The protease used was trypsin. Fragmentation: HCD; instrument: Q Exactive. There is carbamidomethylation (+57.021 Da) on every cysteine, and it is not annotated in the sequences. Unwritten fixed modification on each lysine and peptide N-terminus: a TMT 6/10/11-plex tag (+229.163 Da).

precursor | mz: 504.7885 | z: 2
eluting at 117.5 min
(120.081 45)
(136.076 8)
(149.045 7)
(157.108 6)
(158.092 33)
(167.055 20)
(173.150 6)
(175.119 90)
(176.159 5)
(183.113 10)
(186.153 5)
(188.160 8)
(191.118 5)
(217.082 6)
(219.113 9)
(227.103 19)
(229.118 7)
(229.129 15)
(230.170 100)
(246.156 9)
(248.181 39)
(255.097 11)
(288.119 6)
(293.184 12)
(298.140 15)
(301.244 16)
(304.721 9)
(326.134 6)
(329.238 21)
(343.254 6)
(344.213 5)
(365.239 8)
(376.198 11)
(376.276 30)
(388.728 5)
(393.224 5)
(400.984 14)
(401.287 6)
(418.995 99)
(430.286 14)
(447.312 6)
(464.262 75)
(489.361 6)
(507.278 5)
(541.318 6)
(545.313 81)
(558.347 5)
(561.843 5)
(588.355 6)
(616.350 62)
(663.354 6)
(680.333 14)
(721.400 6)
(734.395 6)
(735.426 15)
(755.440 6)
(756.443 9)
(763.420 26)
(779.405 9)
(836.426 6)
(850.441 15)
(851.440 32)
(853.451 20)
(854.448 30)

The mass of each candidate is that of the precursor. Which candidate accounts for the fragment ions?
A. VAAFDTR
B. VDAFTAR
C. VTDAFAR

Candidate C. The number of matched b and y ions is 3 for A, 5 for B and 10 for C.

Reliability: 0.99
Fragment matches: 175.12 [y1], 246.16 [y2], 393.22 [y3], 464.26 [y4], 680.33 [y6], 329.24 [b1], 430.29 [b2], 545.31 [b3], 616.35 [b4], 763.42 [b5], 157.11 [y1-H2O], 158.09 [y1-NH3], 229.13 [y2-NH3], 376.20 [y3-NH3], 301.24 [a1], 588.36 [a4], 735.43 [a5], 191.12 [int AF-CO], 217.08 [int TD], 219.11 [int AF], 288.12 [int TDA], 120.08 [imm. F], 230.17 [whole tag]